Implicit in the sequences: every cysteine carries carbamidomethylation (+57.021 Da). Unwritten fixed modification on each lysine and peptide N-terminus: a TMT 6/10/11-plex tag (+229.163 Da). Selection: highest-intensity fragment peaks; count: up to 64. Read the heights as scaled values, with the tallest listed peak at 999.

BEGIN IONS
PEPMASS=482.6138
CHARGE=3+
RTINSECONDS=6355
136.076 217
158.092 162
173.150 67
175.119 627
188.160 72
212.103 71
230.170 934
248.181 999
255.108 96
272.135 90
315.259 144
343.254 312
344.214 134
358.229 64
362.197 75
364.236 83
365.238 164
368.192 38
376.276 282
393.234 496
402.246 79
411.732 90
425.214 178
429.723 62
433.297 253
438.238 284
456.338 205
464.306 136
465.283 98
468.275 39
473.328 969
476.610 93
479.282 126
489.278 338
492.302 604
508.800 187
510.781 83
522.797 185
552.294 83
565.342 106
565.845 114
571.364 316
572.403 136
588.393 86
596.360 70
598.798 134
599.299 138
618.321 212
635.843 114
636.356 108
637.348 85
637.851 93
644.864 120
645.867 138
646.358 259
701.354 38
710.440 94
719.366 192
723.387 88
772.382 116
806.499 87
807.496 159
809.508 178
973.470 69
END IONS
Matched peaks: 230.170: tag ion; 175.119: y(1)+; 489.278: y(4)+; 571.364: b(3)+; 343.254: b(1)+; 438.238: y(7)++; 618.321: y(5)+; 456.338: b(2)+; 719.366: y(6)+; 522.797: b(7)++; 158.092: y(1)-NH3+; 315.259: a(1)+; 479.282: b(6)++; 636.356: b(9)++; 710.440: b(4)-NH3+; 476.610: prec-H2O+++; 272.135: y(2)-NH3+; 364.236: b(4)++; 552.294: y(9)++; 402.246: y(3)+; 973.470: y(8)-NH3+; 429.723: y(7)-NH3++; 701.354: y(6)-H2O+
Best candidate: LIDRTESLNR
Reliability: 99%
PTMs: only the fixed ones
Calculated mass: 1444.8201 Da
Precursor mass error: -0.4 ppm
Cleavages seen: 8 of 9
Protein: Lymphocyte-specific protein 1 (LSP1, P33241)
Protein's organism: Homo sapiens

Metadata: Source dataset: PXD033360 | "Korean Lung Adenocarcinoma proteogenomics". The sample is from Homo sapiens. Experimental condition: material: lung tissue; clinical group: never-smoker lung adenocarcinoma without EGFR or ALK alteration; extract: tryptic peptides, high-pH reversed-phase fraction, global proteome; fraction: 17. Proteins were subjected to digestion with trypsin. Note that the data were acquired on Q Exactive with HCD fragmentation.